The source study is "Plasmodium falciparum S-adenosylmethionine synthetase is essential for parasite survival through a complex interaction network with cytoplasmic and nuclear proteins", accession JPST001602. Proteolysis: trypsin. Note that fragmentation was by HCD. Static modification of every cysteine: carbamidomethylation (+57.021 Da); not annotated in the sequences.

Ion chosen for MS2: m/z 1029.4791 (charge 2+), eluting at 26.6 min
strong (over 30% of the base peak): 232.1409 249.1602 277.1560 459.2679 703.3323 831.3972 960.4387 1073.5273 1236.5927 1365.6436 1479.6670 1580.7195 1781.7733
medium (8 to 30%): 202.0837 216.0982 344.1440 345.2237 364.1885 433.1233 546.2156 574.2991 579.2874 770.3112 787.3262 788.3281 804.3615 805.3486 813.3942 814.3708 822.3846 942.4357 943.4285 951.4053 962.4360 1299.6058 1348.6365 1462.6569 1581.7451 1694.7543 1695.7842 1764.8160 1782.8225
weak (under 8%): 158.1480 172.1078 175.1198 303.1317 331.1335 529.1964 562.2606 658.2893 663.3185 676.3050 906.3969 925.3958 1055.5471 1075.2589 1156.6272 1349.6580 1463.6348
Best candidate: YLSNTNEYLEQEDNLGR
Probability: 99%
Backbone bonds with an ion: 15 of 16
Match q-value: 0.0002
Peak identities:
175.1198 y1
232.1409 y2
345.2237 y3
459.2679 y4
574.2991 y5
703.3323 y6
831.3972 y7
960.4387 y8
1073.5273 y9
1236.5927 y10
1365.6436 y11
1479.6670 y12
1580.7195 y13
1694.7543 y14
1781.7733 y15
277.1560 b2
364.1885 b3
579.2874 b5
813.3942 y7-H2O
814.3708 y7-NH3
942.4357 y8-H2O
943.4285 y8-NH3
1462.6569 y12-NH3
562.2606 b5-NH3
676.3050 b6-NH3
804.3615 b7-H2O
805.3486 b7-NH3
249.1602 a2
202.0837 int(SN)
216.0982 int(NT)
303.1317 int(SNT)